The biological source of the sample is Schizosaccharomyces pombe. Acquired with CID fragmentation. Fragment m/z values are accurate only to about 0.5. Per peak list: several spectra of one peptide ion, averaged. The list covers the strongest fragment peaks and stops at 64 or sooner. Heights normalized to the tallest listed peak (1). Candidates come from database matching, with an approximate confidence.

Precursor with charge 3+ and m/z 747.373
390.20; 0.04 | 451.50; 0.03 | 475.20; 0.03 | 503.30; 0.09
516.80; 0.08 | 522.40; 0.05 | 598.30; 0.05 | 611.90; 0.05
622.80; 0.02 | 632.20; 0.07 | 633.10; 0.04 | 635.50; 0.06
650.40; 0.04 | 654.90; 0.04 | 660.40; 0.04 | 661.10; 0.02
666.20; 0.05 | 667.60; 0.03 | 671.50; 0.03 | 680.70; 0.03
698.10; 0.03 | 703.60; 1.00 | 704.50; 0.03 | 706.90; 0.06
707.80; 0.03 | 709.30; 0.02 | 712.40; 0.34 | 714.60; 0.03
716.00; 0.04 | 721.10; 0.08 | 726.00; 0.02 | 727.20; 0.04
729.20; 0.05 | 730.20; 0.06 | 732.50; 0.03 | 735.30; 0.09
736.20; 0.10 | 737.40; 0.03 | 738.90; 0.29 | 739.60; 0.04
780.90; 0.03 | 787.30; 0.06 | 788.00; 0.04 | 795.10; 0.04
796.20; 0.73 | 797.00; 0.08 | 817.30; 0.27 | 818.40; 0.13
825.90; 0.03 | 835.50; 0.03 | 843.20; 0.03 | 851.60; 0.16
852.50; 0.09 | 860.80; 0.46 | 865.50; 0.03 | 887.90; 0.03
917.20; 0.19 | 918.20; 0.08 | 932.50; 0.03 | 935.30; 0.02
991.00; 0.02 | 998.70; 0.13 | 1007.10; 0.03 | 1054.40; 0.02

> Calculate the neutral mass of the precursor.
2239.097 Da; that is (m/z − 1.00728) times 3.

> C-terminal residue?
The residue is arginine (R).

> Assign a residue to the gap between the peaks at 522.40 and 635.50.
The two peaks differ by 113.10; this matches leucine or isoleucine (L/I), residue mass 113.08.

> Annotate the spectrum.
522.40 [y4] | 635.50 [y5 +L] | 703.60 [y11++] | 738.90 [y12++ +A] | 796.20 [y13++ +N] | 860.80 [y14++ +E] | 917.20 [y15++ +L] | 998.70 [y16++ +Y] | 650.40 [b5] | 932.50 [b8 +NAP] | 503.30 [b4-H2O] | 817.30 [b7-H2O] | 736.20 [a6] | 818.40 [b7-H2O iso1]

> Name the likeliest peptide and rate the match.
* EDYLENAPLYHM(+15.99)ILALYR (99%)

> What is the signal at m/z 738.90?
Peak m/z 738.90 -> y12++: the last 12 residues (APLYHMILALYR), charge 2+.

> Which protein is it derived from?
Probable importin subunit beta-4 (kap123, O60100), residues 988 to 1005.

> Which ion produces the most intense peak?
The ion y11++ gives the peak at m/z 703.60; it corresponds to the last 11 residues (PLYHMILALYR), charge 2+.